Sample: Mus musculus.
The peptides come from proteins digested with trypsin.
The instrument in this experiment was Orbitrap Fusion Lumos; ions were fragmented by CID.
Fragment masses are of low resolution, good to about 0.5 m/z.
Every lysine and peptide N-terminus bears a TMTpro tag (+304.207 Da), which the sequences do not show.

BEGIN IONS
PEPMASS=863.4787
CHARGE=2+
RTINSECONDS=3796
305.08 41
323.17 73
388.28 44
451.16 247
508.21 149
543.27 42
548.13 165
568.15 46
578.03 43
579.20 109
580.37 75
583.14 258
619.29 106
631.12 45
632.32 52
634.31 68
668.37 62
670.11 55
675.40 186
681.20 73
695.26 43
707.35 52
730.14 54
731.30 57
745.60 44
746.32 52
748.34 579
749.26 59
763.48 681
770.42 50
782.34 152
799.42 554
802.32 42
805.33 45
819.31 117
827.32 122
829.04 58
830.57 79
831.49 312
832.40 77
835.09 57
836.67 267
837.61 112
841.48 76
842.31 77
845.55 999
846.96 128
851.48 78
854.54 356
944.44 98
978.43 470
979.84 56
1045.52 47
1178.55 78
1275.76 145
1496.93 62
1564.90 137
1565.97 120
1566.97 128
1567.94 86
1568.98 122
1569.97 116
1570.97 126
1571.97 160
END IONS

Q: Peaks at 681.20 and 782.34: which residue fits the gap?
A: With a residue mass of 101.05, threonine (T) matches the gap of 101.14.

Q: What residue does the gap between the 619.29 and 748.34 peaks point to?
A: The interval measures 129.05 and matches glutamate (E), residue mass 129.04.

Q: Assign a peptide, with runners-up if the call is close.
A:
- GGEAEPVTTEK (very strong, 99%)

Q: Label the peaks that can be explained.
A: 845.55 b6; 748.34 b5; 978.43 y6; 854.54 precursor-18^2; 451.16 y1; 548.13 b3; 782.34 y4; 1275.76 b10; 827.32 b6-18; 619.29 b4; 944.44 b7; 1178.55 y8; 681.20 y3; 749.26 b5 13C; 730.14 b5-18; 1045.52 b8

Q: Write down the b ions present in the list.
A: b3, b4, b5, b6, b7, b8 and b10.

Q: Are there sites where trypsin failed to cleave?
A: No site was missed.

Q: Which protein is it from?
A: Paralemmin-3 (Palm3, A2TJV2), residues 482 to 492.

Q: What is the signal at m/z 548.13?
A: The ion at m/z 548.13 is b3, corresponding to the first 3 residues (GGE), charge 1+.